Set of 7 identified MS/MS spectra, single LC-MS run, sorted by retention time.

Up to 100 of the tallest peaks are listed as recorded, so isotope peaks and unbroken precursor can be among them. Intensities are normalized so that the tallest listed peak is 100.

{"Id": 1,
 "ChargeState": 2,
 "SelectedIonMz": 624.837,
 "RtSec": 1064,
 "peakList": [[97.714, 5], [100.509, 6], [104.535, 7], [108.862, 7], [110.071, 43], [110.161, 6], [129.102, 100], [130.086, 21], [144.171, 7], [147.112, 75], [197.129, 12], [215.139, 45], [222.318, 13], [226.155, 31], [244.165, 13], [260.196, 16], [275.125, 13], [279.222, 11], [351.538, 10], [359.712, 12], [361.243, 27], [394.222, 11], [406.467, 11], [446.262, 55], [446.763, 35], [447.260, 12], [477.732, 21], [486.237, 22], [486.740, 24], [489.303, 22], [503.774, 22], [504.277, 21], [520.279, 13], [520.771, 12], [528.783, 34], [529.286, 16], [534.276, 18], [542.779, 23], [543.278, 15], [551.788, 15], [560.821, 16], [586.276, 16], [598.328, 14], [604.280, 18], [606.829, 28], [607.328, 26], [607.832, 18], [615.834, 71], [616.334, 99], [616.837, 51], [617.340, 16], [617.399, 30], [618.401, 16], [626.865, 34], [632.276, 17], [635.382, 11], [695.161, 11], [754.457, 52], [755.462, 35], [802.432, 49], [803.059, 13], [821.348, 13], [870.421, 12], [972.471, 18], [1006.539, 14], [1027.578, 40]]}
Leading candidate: ELDHHKQTIK
Est. probability: 99%
Ion assignments: 110.071 H immonium, 129.102 y1-H2O, 130.086 y1-NH3, 147.112 y1, 215.139 a2, 260.196 y2, 275.125 internal-HH, 361.243 y3, 394.222 internal-HKQ, 446.262 y7^2, 446.763 y7^2 isotope, 447.260 y7^2 2nd isotope, 486.237 b8-H2O^2, 486.740 b8-H2O^2 isotope, 489.303 y4, 503.774 y8^2, 504.277 y8^2 isotope, 542.779 b9-H2O^2, 543.278 b9-H2O^2 isotope, 551.788 b9^2, 604.280 a5, 615.834 precursor-H2O^2, 616.334 precursor-H2O^2 isotope, 616.837 precursor-H2O^2 2nd isotope, 617.340 precursor-H2O^2 3rd isotope, 617.399 y5, 618.401 y5 isotope, 632.276 b5, 754.457 y6, 755.462 y6 isotope, 870.421 b7-H2O, 1006.539 y8

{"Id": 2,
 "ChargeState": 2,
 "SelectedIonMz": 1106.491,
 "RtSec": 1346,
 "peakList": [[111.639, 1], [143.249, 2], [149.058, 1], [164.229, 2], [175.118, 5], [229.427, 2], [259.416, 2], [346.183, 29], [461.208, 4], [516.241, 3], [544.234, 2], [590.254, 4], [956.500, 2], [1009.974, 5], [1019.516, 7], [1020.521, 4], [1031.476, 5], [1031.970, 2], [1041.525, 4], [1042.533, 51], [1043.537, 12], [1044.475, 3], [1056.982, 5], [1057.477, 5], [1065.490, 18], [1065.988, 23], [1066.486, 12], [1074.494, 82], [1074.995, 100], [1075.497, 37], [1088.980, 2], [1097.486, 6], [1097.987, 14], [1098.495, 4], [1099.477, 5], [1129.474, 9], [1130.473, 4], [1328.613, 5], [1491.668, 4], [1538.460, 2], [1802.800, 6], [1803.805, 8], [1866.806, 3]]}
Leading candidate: EREELYAKPEM[+15.9949]TEEDGNR
Est. probability: 90%
Ion assignments: 175.118 y1, 346.183 y3, 461.208 y4, 516.241 a4, 544.234 b4, 590.254 y5, 1019.516 b8, 1020.521 b8 isotope, 1074.494 precursor-CH4SO^2, 1074.995 precursor-CH4SO^2 isotope, 1075.497 precursor-CH4SO^2 2nd isotope, 1097.486 precursor-H2O^2, 1097.987 precursor-NH3^2, 1098.495 precursor-NH3^2 isotope, 1129.474 y10-CH4SO, 1130.473 y10-CH4SO isotope, 1328.613 y12-CH4SO, 1491.668 y13-CH4SO, 1802.800 b15-CH4SO, 1803.805 b15-CH4SO isotope, 1866.806 b15

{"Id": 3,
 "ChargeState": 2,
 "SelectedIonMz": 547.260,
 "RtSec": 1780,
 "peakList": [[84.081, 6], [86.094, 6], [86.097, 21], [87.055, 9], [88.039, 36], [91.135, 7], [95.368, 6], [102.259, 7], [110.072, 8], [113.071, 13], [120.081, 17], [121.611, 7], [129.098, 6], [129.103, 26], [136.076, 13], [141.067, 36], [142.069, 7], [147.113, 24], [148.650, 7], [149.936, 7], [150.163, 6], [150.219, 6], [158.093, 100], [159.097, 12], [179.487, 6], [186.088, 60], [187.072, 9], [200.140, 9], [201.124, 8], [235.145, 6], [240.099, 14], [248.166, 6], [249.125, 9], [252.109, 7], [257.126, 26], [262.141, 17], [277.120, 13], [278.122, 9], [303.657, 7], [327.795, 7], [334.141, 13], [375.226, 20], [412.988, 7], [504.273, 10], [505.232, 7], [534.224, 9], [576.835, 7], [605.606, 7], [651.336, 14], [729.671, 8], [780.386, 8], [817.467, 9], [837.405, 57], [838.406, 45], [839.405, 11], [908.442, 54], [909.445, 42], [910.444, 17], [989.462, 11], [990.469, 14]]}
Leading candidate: NAAGEFELDK
Est. probability: 99%
Ion assignments: 84.081 K-NH3 immonium, 86.097 L/I immonium, 87.055 a1, 88.039 D immonium, 120.081 F immonium, 129.103 y1-H2O, 147.113 y1, 158.093 a2, 159.097 a2 isotope, 186.088 b2, 187.072 internal-GE, 240.099 b3-NH3, 249.125 internal-EF-CO, 257.126 b3, 262.141 y2, 277.120 internal-EF, 334.141 internal-GEF, 375.226 y3, 504.273 y4, 505.232 internal-FELD, 651.336 y5, 780.386 y6, 837.405 y7, 838.406 y7 isotope, 839.405 y7 2nd isotope, 908.442 y8, 909.445 y8 isotope, 910.444 y8 2nd isotope

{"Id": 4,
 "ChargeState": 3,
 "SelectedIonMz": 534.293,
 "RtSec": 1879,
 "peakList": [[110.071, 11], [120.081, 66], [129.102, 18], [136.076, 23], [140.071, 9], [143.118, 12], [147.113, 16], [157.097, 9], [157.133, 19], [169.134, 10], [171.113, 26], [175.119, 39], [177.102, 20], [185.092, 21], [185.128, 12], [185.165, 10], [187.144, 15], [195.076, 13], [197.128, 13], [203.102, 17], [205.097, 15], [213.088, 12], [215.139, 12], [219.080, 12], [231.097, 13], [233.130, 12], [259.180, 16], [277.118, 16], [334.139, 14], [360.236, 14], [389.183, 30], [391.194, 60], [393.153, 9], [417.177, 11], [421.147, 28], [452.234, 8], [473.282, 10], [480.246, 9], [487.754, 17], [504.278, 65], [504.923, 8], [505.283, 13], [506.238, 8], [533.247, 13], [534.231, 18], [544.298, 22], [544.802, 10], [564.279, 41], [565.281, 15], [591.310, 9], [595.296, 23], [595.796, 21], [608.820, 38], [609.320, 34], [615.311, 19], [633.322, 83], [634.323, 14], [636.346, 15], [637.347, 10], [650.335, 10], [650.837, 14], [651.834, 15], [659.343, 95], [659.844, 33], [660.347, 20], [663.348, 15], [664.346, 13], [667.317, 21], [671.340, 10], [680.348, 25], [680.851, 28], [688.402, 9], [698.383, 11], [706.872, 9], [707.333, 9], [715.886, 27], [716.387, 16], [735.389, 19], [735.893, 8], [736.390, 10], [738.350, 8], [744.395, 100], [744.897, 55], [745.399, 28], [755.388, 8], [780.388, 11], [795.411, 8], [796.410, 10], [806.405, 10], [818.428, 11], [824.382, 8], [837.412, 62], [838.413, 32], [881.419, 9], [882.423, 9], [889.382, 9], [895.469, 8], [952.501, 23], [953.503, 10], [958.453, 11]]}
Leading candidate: LGLTEIVEDRDGRK
Est. probability: 99%
Ion assignments: 129.102 y1-H2O, 143.118 a2, 147.113 y1, 171.113 b2, 360.236 y3, 487.754 y8^2, 544.298 y9^2, 544.802 y9^2 isotope, 608.820 y10^2, 609.320 y10^2 isotope, 650.335 y11-H2O^2, 650.837 y11-NH3^2, 659.343 y11^2, 659.844 y11^2 isotope, 660.347 y11^2 2nd isotope, 706.872 y12-H2O^2, 715.886 y12^2, 716.387 y12^2 isotope, 735.389 y13-H2O^2, 735.893 y13-H2O^2 isotope, 736.390 y13-H2O^2 2nd isotope, 744.395 y13^2, 744.897 y13^2 isotope, 745.399 y13^2 2nd isotope, 952.501 b9-H2O, 953.503 b9-H2O isotope
Likely also present: ETGFEITDR (2+, m/z 534.25): 175.119 y1, 231.097 b2, 391.194 y3, 504.278 y4, 633.322 y5, 780.388 y6, 837.412 y7

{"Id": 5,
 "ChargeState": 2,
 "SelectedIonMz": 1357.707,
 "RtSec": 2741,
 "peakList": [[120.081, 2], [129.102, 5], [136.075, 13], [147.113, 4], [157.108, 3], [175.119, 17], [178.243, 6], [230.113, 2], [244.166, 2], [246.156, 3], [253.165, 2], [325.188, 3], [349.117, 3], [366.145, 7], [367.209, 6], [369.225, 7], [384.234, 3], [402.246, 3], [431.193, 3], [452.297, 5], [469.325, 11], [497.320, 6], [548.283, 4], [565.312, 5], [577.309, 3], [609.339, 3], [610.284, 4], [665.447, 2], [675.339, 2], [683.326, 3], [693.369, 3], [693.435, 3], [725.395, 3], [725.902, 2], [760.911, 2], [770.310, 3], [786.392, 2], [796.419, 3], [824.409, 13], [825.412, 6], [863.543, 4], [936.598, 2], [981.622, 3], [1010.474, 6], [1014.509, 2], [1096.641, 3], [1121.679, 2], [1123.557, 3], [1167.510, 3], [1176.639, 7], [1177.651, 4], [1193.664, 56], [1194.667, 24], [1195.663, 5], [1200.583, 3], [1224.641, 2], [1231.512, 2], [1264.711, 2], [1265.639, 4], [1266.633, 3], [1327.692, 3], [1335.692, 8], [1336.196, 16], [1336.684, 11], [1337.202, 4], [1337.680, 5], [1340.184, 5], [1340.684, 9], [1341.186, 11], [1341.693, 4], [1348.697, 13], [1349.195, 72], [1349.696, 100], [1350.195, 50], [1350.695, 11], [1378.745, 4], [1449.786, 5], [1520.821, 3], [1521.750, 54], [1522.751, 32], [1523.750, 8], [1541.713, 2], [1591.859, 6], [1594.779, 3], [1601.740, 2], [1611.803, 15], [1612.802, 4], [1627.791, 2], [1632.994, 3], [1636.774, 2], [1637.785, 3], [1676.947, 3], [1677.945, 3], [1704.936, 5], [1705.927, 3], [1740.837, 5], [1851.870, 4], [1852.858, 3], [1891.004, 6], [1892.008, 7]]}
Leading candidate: RLNIPVGLTNDANAAAIGEMQYGVAR
Est. probability: 99%
Ion assignments: 136.075 Y immonium, 157.108 y1-H2O, 175.119 y1, 246.156 y2, 253.165 b2-NH3, 325.188 internal-NIP, 367.209 b3-NH3, 384.234 b3, 402.246 y4, 431.193 internal-IGEM, 469.325 a4, 497.320 b4, 548.283 y5-NH3, 565.312 y5, 665.447 a6, 693.369 y6, 693.435 b6, 725.395 b14^2, 725.902 b14^2 isotope, 760.911 b15^2, 824.409 y7, 825.412 y7 isotope, 863.543 b8, 1010.474 y9, 1123.557 y10, 1176.639 b11-NH3, 1177.651 b11-NH3 isotope, 1193.664 b11, 1194.667 b11 isotope, 1195.663 b11 2nd isotope, 1264.711 b12, 1265.639 y12, 1266.633 y12 isotope, 1348.697 precursor-H2O^2, 1349.195 precursor-NH3^2, 1349.696 precursor-NH3^2 isotope, 1350.195 precursor-NH3^2 2nd isotope, 1350.695 precursor-NH3^2 3rd isotope, 1378.745 b13, 1449.786 b14, 1520.821 b15, 1521.750 y15, 1522.751 y15 isotope, 1523.750 y15 2nd isotope, 1591.859 b16, 1636.774 y16, 1637.785 y16 isotope, 1676.947 a17, 1677.945 a17 isotope, 1704.936 b17, 1705.927 b17 isotope, 1851.870 y18, 1852.858 y18 isotope, 1891.004 b19, 1892.008 b19 isotope

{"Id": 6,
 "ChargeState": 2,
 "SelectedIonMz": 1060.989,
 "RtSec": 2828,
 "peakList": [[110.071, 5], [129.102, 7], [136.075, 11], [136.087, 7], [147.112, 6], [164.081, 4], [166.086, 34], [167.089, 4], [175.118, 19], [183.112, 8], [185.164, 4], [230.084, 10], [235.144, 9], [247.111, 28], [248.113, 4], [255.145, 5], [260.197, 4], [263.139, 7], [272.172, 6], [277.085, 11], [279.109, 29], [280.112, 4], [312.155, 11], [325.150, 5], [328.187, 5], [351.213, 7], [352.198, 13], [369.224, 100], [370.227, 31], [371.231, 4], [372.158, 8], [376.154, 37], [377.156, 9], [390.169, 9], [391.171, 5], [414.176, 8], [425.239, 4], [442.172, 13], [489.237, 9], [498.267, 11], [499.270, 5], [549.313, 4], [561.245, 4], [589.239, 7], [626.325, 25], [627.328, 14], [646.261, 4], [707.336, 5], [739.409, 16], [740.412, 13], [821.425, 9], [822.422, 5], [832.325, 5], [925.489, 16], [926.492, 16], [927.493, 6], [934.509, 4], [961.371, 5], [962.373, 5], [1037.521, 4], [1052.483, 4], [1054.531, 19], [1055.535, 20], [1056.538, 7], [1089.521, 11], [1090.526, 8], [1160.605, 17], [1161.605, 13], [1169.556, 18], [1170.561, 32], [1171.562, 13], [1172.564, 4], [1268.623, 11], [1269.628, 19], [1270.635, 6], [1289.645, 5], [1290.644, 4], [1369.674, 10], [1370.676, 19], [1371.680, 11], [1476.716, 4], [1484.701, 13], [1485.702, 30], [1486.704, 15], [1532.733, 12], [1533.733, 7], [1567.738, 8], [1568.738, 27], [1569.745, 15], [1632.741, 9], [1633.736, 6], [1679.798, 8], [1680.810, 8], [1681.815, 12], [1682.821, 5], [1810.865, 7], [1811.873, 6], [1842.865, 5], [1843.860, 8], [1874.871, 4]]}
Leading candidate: YDYFGGEEPEIGTNGFGLR
Est. probability: 90%
Ion assignments: 136.075 Y immonium, 175.118 y1, 549.313 y5, 821.425 y8, 822.422 y8 isotope, 934.509 y9, 1160.605 y11, 1161.605 y11 isotope, 1289.645 y12, 1290.644 y12 isotope, 1532.733 y15, 1533.733 y15 isotope, 1679.798 y16, 1680.810 y16 isotope, 1681.815 y16 2nd isotope, 1682.821 y16 3rd isotope, 1842.865 y17, 1843.860 y17 isotope
Likely also present: VM[+15.9949]ELM[+15.9949]DTVDEWIQEPPR (2+, m/z 1060.49): 247.111 b2, 272.172 y2, 369.224 y3, 376.154 b3, 489.237 b4, 498.267 y4, 626.325 y5, 739.409 y6, 925.489 y7, 1054.531 y8, 1169.556 y9, 1268.623 y10, 1369.674 y11, 1484.701 y12

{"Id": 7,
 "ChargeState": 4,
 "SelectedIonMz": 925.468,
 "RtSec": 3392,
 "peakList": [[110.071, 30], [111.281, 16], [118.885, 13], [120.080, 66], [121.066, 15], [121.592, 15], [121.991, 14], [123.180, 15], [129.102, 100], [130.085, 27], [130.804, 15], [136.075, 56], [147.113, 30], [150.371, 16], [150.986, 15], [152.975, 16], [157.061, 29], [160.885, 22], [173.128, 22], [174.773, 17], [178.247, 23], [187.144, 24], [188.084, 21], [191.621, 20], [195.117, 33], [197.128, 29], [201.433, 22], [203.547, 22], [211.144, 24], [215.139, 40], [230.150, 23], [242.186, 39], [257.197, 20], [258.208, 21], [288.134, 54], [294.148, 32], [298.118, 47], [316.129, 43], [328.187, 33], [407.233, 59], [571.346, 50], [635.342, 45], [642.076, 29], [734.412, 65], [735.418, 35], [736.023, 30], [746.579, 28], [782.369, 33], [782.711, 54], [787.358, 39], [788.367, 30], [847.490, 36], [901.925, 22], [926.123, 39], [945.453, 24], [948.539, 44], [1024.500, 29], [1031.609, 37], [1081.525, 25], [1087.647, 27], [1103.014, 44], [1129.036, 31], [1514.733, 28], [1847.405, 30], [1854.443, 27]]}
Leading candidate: EWIKDDPDFIEHHKNDLAASLEFTIVDILM[+15.9949]K
Est. probability: 90%
Ion assignments: 110.071 H immonium, 120.080 F immonium, 129.102 y1-H2O, 130.085 y1-NH3, 147.113 y1, 230.150 y2-CH4SO, 288.134 a2, 294.148 y2, 298.118 b2-H2O, 316.129 b2, 328.187 internal-IVD, 407.233 y3, 571.346 y5-CH4SO, 635.342 y5, 734.412 y6, 735.418 y6 isotope, 787.358 b6, 788.367 b6 isotope, 847.490 y7, 948.539 y8, 1031.609 y9-CH4SO, 1129.036 b19-H2O^2

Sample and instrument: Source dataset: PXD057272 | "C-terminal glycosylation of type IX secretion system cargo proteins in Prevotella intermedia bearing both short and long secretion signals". This one is from Prevotella intermedia ATCC 25611 = DSM 20706. The study characterises C-terminal glycosylation and signal cleavage of type IX secretion system cargo proteins in Prevotella intermedia, which carry short or long C-terminal signal domains. Membrane and outer membrane vesicle fractions were partially deglycosylated, separated by SDS-PAGE into gel segments and analysed by LC-MS/MS; culture fluid proteins below 10 kDa were analysed to locate cleavage sites. Anaerobic culture 24 h; membrane, vesicle and culture fluid fractions; partial TFMS deglycosylation; SDS-PAGE into 12 gel segments, in-gel trypsin digestion; nanoLC-MS/MS on Orbitrap Fusion Lumos with FAIMS (-25/-45 V), HCD and targeted CID. Proteolytic enzyme: trypsin. Spectra from Orbitrap Fusion Lumos.